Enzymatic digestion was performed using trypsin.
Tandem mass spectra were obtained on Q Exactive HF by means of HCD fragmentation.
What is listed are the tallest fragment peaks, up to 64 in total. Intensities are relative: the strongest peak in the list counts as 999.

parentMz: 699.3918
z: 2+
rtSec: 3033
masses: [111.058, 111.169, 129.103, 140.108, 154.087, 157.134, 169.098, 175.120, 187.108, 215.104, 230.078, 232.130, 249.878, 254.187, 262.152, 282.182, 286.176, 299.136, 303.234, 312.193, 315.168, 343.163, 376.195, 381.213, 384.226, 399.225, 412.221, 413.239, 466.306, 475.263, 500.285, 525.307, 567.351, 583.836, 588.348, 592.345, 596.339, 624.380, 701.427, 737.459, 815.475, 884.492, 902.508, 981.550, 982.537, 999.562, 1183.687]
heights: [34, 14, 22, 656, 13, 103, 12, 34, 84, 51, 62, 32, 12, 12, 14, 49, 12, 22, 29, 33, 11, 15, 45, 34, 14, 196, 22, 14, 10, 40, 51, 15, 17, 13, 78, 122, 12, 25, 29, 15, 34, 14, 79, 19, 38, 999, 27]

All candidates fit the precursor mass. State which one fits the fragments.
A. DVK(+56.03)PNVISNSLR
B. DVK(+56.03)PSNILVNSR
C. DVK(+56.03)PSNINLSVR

B. Looking at matched b and y ions, we get 8 for A, 14 for B and 11 for C.

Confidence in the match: probable
Fragment matches: y_1 at 175.120, a_2 at 187.108, b_2 at 215.104, K(+56.03)P-28 internal at 254.187, y_2 at 262.152, K(+56.03)P internal at 282.182, PSN internal at 299.136, SNI internal at 315.168, y_3 at 376.195, b_3-18 at 381.213, b_3 at 399.225, PSNI internal at 412.221, y_4 at 475.263, y_9(2+) at 500.285, PSNIL internal at 525.307, y_10-17(2+) at 583.836, y_5 at 588.348, y_10(2+) at 592.345, y_6 at 701.427, y_7 at 815.475, y_8-18 at 884.492, y_8 at 902.508, y_9-18 at 981.550, y_9-17 at 982.537, y_9 at 999.562, y_10 at 1183.687